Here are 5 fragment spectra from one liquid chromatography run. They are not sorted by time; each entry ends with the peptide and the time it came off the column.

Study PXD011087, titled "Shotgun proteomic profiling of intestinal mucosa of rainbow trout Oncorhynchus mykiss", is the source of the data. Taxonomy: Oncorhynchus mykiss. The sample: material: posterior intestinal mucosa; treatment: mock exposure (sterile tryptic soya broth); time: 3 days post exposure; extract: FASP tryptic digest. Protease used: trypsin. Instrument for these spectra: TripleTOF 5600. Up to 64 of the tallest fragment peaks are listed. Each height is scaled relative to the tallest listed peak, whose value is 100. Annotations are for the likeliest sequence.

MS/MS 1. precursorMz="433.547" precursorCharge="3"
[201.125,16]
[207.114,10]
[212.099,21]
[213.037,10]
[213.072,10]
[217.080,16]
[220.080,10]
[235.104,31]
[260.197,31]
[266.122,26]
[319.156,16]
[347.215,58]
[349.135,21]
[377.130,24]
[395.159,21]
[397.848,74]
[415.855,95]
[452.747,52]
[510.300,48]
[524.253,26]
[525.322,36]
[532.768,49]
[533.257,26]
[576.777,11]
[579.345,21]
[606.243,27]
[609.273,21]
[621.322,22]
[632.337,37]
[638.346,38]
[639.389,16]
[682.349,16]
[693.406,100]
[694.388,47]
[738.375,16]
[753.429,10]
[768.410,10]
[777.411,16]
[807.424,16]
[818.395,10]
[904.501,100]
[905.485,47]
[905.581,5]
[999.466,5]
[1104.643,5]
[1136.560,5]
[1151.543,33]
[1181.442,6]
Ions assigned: 693.406: y6, 904.501: y8, 452.747: y8^2, 532.768: y9^2, 525.322: y4, 1151.543: y10, 235.104: b2, 260.197: y2, 606.243: b5, 524.253: y9-NH3^2, 377.130: b3-H2O, 576.777: b10^2, 207.114: a2
Rank 1: FSC[Carbamidomethyl]PNPAHQLK
Match confidence: 0.99
Runners-up: none
Recorded at 31.0 min

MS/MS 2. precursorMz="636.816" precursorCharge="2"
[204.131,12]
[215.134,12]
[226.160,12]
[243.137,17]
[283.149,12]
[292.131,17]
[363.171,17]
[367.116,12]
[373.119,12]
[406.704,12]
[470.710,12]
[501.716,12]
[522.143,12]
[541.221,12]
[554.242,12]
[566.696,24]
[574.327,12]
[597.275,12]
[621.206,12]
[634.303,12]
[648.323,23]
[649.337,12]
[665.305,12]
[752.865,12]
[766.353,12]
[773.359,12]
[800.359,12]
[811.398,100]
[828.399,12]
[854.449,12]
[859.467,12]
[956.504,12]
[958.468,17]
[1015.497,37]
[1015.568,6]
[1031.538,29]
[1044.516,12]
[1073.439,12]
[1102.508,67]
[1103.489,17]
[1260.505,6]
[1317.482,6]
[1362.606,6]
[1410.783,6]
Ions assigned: 811.398: y8, 1102.508: y11, 1015.497: y10, 648.323: y7, 292.131: internal SGF, 958.468: y9, 204.131: y2
Rank 1: AVSGFYTSNAAGK
Match confidence: 0.99
Runners-up: none
Recorded at 34.6 min

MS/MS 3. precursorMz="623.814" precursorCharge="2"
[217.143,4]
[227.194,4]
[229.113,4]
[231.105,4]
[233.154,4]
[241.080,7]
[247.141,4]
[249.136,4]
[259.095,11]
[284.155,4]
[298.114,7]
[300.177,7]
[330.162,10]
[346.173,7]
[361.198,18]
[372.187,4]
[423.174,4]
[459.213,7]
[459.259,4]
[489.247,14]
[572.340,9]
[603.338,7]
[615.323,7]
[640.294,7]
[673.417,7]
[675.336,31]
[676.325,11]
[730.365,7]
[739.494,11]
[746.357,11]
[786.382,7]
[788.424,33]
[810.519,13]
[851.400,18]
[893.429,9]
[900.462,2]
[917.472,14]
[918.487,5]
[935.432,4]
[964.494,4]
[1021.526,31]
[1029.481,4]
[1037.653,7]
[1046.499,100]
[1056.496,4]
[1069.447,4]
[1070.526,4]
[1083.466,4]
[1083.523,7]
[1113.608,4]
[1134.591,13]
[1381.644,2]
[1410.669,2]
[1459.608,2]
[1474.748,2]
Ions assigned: 1046.499: y7, 788.424: y5, 675.336: y4, 361.198: y2, 917.472: y6, 330.162: b3, 459.213: b4, 1029.481: y7-NH3
Rank 1: TVEELWQWR
Match confidence: 0.99
Runners-up: none
Recorded at 67.7 min

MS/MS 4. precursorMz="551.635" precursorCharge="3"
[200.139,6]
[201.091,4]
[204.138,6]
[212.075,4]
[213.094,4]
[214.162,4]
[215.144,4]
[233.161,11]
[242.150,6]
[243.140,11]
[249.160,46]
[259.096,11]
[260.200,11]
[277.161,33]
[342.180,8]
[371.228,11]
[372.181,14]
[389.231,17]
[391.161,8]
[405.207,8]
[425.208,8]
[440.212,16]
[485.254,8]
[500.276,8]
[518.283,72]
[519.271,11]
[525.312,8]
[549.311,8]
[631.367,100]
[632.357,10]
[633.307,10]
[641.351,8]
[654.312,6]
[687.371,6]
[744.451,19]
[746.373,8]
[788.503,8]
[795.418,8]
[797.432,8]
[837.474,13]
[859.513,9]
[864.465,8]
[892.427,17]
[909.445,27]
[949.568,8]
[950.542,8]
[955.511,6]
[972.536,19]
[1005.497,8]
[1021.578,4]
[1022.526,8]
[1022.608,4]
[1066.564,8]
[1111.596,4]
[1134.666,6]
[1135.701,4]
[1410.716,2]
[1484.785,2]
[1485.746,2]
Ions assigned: 631.367: y5, 518.283: y4, 249.160: a2, 909.445: b7, 744.451: y6, 972.536: y8, 892.427: b7-NH3, 440.212: b3, 371.228: y3-H2O, 260.200: y2, 342.180: internal NNL, 500.276: y4-H2O, 1005.497: b8-NH3, 1022.526: b8, 795.418: b6, 242.150: internal LQ, 955.511: y8-NH3
Rank 1: YLYLQNNLIEEIK
Match confidence: 0.99
Runners-up: none
Recorded at 72.0 min

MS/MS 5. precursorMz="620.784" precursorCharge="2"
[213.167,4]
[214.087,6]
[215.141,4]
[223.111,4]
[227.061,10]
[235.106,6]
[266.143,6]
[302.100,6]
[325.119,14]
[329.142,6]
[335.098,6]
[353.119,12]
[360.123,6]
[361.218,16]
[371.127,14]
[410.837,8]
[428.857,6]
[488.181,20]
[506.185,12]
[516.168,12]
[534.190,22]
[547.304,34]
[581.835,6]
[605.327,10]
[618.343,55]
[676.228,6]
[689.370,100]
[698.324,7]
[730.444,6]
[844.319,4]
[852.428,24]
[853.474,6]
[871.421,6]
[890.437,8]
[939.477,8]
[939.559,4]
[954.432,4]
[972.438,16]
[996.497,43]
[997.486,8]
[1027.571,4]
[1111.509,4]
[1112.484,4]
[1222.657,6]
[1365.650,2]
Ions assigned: 689.370: y6, 618.343: y5, 996.497: y9, 547.304: y4, 852.428: y7, 534.190: b5-H2O, 361.218: y3, 371.127: b4-H2O, 939.477: y8, 302.100: b3, 1111.509: y10
Rank 1: EDGSYAAWVSR
Match confidence: 0.99
Runners-up: none
Recorded at 47.2 min